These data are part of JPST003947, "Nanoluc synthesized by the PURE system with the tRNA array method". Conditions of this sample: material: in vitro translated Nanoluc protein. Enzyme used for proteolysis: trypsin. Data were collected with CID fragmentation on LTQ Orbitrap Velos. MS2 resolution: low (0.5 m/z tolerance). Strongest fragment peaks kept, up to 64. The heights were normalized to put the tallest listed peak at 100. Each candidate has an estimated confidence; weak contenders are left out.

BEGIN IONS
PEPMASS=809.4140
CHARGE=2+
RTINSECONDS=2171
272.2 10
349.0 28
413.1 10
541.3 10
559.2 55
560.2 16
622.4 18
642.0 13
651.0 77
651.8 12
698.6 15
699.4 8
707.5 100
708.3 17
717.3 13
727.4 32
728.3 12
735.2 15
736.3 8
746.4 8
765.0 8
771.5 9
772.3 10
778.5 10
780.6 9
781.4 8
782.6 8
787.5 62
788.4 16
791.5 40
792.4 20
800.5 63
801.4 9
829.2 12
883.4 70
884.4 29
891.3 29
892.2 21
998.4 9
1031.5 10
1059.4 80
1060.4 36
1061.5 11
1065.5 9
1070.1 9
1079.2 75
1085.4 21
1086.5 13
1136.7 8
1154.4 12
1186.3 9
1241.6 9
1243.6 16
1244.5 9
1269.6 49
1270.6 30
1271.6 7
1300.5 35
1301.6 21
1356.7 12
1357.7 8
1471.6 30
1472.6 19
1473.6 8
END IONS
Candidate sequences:
1. GFIGGTSDRPAPISDK - confident, 99%
Modifications: none | Chemical formula: C70H112N20O24 | Calculated mass: 1616.8158 Da | Matched intensity: 69% | Cleavage: one end was not made by the enzyme | Stretches of unproven order: G1-F2, G5-T6, P10-A11, P12-I13
Explained peaks: y3+ 349.0 | y5+ 559.2 | y7+ 727.4 | y8+ 883.4 | y9+ 998.4 | y10+ 1085.4 | y12+ 1243.6 | y12++ 622.4 | y13+ 1300.5 | y13++ 651.0 | y14++ 707.5 | b8+ 735.2 | b9+ 891.3 | b11+ 1059.4 | b13+ 1269.6 | b14+ 1356.7 | b15+ 1471.6 | y5-H2O+ 541.3 | b8-H2O+ 717.3 | a11+ 1031.5 | a13+ 1241.6 | parent-H2O++ 800.5 | y5+ 13C 560.2 | y7+ 13C 728.3 | b8+ 13C 736.3 | y8+ 13C 884.4 | b9+ 13C 892.2 | b11+ 13C 1060.4 | y10+ 13C 1086.5 | y12+ 13C 1244.5 | b13+ 13C 1270.6 | y13+ 13C 1301.6 | b14+ 13C 1357.7 | b15+ 13C 1472.6